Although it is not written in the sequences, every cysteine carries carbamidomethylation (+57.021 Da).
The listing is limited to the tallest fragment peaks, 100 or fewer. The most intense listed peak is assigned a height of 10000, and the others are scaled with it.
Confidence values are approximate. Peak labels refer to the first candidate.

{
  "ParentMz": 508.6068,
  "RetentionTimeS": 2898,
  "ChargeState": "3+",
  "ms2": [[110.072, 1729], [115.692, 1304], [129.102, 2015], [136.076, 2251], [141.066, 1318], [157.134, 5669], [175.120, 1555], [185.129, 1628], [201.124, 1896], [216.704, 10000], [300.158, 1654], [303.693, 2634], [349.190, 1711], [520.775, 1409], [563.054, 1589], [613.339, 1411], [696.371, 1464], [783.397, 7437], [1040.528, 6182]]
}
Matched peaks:
y_1 +R: 175.120
y_5: 696.371
y_6 +S: 783.397
y_9 +SGL: 1040.528
y_9^2+: 520.775
b_3 +ADI: 300.158
int. IA-28: 157.134
int. IA: 185.129
int. IS: 201.124
immonium Y: 136.076
Matches: {"ADIAISGLSYTKER": 0.90}
Modifications: none; Theoretical neutral mass: 1522.7991 Da; Precursor mass error: -0.4 ppm; Share of listed intensity explained: 57%; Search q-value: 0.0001; Source protein: Transporter substrate-binding domain-containing protein (IGS65_004040, A0AAX1K640); Neutral mass: 1522.799 Da; Order not fixed by the main ion series: A1-I3, A4-I5, S6-L8, Y10-E13

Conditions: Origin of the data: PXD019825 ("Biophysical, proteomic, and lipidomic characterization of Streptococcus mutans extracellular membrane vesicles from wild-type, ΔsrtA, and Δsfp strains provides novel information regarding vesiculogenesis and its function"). The sample under study is from Streptococcus mutans serotype C. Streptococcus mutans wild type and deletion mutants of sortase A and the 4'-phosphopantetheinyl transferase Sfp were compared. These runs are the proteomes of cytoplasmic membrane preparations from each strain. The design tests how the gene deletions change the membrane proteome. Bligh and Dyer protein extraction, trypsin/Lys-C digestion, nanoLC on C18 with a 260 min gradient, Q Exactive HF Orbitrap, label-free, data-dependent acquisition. Recorded for this sample: material: cytoplasmic membrane; medium: Terleckyj defined medium; genotype: sfp deletion. The protein sample was treated with trypsin for digestion. MS/MS acquired on Q Exactive HF.